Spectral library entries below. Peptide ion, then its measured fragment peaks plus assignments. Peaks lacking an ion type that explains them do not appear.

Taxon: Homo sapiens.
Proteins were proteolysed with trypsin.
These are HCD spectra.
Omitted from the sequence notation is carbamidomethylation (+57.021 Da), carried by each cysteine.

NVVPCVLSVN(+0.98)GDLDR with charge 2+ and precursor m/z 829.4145
175.119/13% <y1>
186.124/69% <a2>
214.119/65% <b2>
230.096/8% <internal PC-CO>
232.111/3% <internal CV-CO>
258.091/29% <internal PC>
260.106/4% <internal CV>
295.177/3% <b3-H2O>
296.160/4% <b3-NH3>
313.187/23% <b3>
357.159/28% <internal VPC>
403.230/19% <y3>
470.243/9% <internal PCVL>
575.278/52% <y5>
672.295/4% <y6-H2O>
673.279/3% <y6-NH3>
673.324/9% <y12^2>
690.305/32% <y6>
789.372/11% <y7>
876.406/24% <y8>
989.489/24% <y9>
1088.557/19% <y10>
1248.589/10% <y11>
1327.636/4% <y12-H2O>
1345.641/100% <y12>
1444.708/6% <y13>
ID confidence: 99%

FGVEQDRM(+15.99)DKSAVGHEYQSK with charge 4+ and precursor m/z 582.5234
120.081/100% <imm F>
129.102/83% <y1-H2O>
130.086/11% <y1-NH3>
147.113/25% <y1>
177.102/21% <a2>
205.097/39% <b2>
234.145/25% <y2>
345.177/9% <y3-NH3>
396.187/15% <y6^2>
424.698/14% <y7^2>
525.267/23% <y4>
553.268/12% <y10^2>
654.310/39% <y5>
675.309/20% <y17^3>
727.343/21% <y19^3>
791.366/12% <y6>
848.390/34% <y7>
947.461/17% <y8>
1105.529/9% <y10>
ID confidence: 99%

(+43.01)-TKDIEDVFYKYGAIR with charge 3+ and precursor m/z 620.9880
120.081/26% <imm F>
136.076/51% <imm Y>
175.119/28% <y1>
201.123/40% <internal DI-CO>
229.118/15% <internal DI>
245.077/13% <internal ED>
247.144/8% <internal VF>
292.165/9% <internal YK>
344.145/7% <internal EDV>
354.213/9% <y6^2>
358.160/14% <internal DIE>
388.182/10% <b3>
416.261/47% <y4>
435.745/9% <y7^2>
473.186/22% <internal DIED>
509.278/13% <y8^2>
579.324/100% <y5>
680.848/14% <y11^2>
707.420/55% <y6>
737.386/9% <y12^2>
745.336/8% <b6>
794.903/17% <y13^2>
870.482/58% <y7>
1017.551/49% <y8>
1116.616/11% <y9>
1231.649/15% <y10>
1360.687/13% <y11>
ID confidence: 99%

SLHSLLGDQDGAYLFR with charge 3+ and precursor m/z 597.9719
136.076/53% <imm Y>
173.055/29% <internal GD>
175.119/27% <y1>
201.124/7% <b2>
244.094/24% <internal DQ>
322.188/40% <y2>
338.183/18% <b3>
412.220/19% <b8^2>
425.215/8% <b4>
435.271/54% <y3>
520.289/23% <b5-H2O>
538.298/35% <b5>
633.376/9% <b6-H2O>
651.382/41% <b6>
669.371/30% <y5>
708.403/21% <b7>
726.392/100% <y6>
823.426/36% <b8>
841.415/71% <y7>
952.460/8% <y8-NH3>
ID confidence: 99%

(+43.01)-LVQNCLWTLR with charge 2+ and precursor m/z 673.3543
228.134/19% <internal VQ>
243.108/10% <internal QN>
256.165/18% <b2>
288.202/12% <y2>
342.177/6% <internal VQN>
389.249/49% <y3>
498.269/5% <b4>
536.770/29% <y8-H2O^2>
545.777/5% <y8^2>
575.328/52% <y4>
658.295/9% <b5>
688.412/24% <y5>
848.442/36% <y6>
945.458/6% <y7-NH3>
962.484/100% <y7>
1073.518/29% <y8-NH3>
1090.543/82% <y8>
1189.611/22% <y9>
ID confidence: 99%